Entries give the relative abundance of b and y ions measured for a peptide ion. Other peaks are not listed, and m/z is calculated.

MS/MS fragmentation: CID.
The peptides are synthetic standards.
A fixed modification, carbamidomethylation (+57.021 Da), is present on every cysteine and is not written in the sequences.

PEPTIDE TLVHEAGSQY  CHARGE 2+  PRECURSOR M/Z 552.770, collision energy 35
BEGIN PEAKS
462.233 / 999 b(9)++
923.458 / 829 b(9)
890.400 / 346 y(8)
795.400 / 334 b(8)
651.346 / 328 b(6)
182.081 / 291 y(1)
708.367 / 194 b(7)
215.139 / 170 b(2)
310.140 / 148 y(2)
791.332 / 125 y(7)
398.203 / 115 b(8)++
454.193 / 106 y(4)
580.309 / 88 b(5)
451.266 / 87 b(4)
397.172 / 85 y(3)
525.230 / 79 y(5)
314.207 / 42 b(3)
654.273 / 37 y(6)
445.704 / 25 y(8)++
502.246 / 25 y(9)++
396.170 / 11 y(7)++
354.687 / 11 b(7)++
1003.484 / 3 y(9)
290.658 / 1 b(5)++
326.177 / 1 b(6)++
END PEAKS

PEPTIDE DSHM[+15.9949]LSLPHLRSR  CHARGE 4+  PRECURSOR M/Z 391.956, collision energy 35
BEGIN PEAKS
383.190 / 999 b(10)+++
383.228 / 999 y(6)++
439.770 / 172 y(7)++
483.286 / 144 y(8)++
344.142 / 85 b(6)++
531.336 / 73 y(4)
255.821 / 62 y(6)+++
454.919 / 54 y(11)+++
487.161 / 50 b(4)
687.277 / 36 b(6)
334.701 / 32 y(5)++
360.221 / 30 y(9)+++
449.210 / 25 b(8)++
175.119 / 23 y(1)
322.526 / 19 y(8)+++
409.233 / 18 y(10)+++
400.684 / 18 b(7)++
300.626 / 17 b(5)++
293.515 / 17 y(7)+++
539.828 / 16 y(9)++
340.125 / 16 b(3)
203.066 / 14 b(2)
464.235 / 13 b(12)+++
244.084 / 10 b(4)++
600.245 / 10 b(5)
418.252 / 8 y(3)
345.496 / 8 b(9)+++
262.151 / 7 y(2)
652.332 / 7 b(11)++
435.224 / 7 b(11)+++
668.395 / 6 y(5)
266.172 / 5 y(4)++
574.282 / 5 b(10)++
140.089 / 4 y(3)+++
800.361 / 4 b(7)
695.848 / 4 b(12)++
223.470 / 3 y(5)+++
209.630 / 3 y(3)++
613.345 / 3 y(10)++
725.391 / 1 y(12)++
765.448 / 1 y(6)
END PEAKS

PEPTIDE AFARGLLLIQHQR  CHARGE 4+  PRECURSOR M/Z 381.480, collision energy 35
BEGIN PEAKS
435.602 / 999 y(11)+++
484.625 / 271 y(12)+++
397.735 / 53 y(6)++
454.277 / 53 y(7)++
219.113 / 44 b(2)
411.923 / 25 y(10)+++
341.193 / 24 y(5)++
450.266 / 18 b(12)+++
308.682 / 16 b(6)++
303.178 / 15 y(2)
303.187 / 15 y(7)+++
365.224 / 12 b(7)++
616.357 / 10 b(6)
440.236 / 9 y(3)
568.295 / 9 y(4)
265.493 / 7 y(6)+++
539.330 / 7 y(9)++
421.766 / 5 b(8)++
407.580 / 4 b(11)+++
359.889 / 4 y(9)+++
284.651 / 4 y(4)++
617.381 / 4 y(10)++
503.272 / 4 b(5)
220.622 / 4 y(3)++
446.251 / 3 b(4)
729.441 / 3 b(7)
147.417 / 3 y(3)+++
175.119 / 3 y(1)
340.882 / 2 y(8)+++
681.379 / 2 y(5)
290.150 / 1 b(3)
223.629 / 1 b(4)++
510.819 / 1 y(8)++
252.140 / 1 b(5)++
842.525 / 1 b(8)
542.337 / 1 b(10)++
652.899 / 1 y(11)++
726.433 / 1 y(12)++
794.463 / 1 y(6)
152.092 / 1 y(2)++
END PEAKS